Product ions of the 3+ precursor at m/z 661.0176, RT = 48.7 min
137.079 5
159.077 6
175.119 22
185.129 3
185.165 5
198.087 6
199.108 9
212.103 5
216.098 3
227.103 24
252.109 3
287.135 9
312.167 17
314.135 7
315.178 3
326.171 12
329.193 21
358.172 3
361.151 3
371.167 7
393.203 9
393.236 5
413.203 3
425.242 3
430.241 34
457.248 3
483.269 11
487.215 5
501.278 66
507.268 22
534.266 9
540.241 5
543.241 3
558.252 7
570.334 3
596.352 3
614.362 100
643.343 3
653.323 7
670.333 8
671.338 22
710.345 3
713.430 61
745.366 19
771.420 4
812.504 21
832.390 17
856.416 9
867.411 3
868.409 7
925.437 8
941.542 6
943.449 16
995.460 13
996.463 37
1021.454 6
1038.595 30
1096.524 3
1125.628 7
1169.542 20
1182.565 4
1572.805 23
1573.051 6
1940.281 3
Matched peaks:
- y1, 175.119
- y3, 329.193
- y4, 430.241
- y5, 501.278
- y6, 614.362
- y7, 713.430
- y8, 812.504
- y9, 941.542
- y10, 1038.595
- y11, 1125.628
- b2, 159.077
- b3, 287.135
- b4, 358.172
- b5, 487.215
- b6, 558.252
- b7, 671.338
- b9, 856.416
- b10, 943.449
- b12, 1169.542
- y3-17, 312.167
- y5-18, 483.269
- y6-18, 596.352
- b6-18, 540.241
- b7-18, 653.323
- b8-18, 710.345
- b10-18, 925.437
- a7, 643.343
- internal AL, 185.129
- internal QS-18, 198.087
- internal TP, 199.108
- internal QS, 216.098
- internal PE, 227.103
- internal SPE, 314.135
- internal PEV, 326.171
- internal SPEV, 413.203
- internal PEVV, 425.242
Suggested sequence: TGQAEALGQSPEVVIATPGR
Assignment confidence: 99%
PTMs: none
Calculated monoisotopic mass: 1980.0276 Da
Mass error: +1.7 ppm
Explained intensity: 71%
Bonds covered: 16 of 19
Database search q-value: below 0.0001
Measured neutral mass: 1980.031 Da
Residues whose order the peaks leave open: T1-G2, G8-Q9, P18-G19
Looks chimeric with: HNVGVYQSVYSPNPFDR, charge 3, m/z 660.32; its peaks: b2 252.109, b5 507.268, y4 534.266, b6 670.333, y6 745.366, y7 832.390, y8 995.460

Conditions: The sample was sourced from Schistosoma mansoni. The sample: material: esophageal fragment; time: adult, 45 days after mouse infection. For digestion, trypsin was used.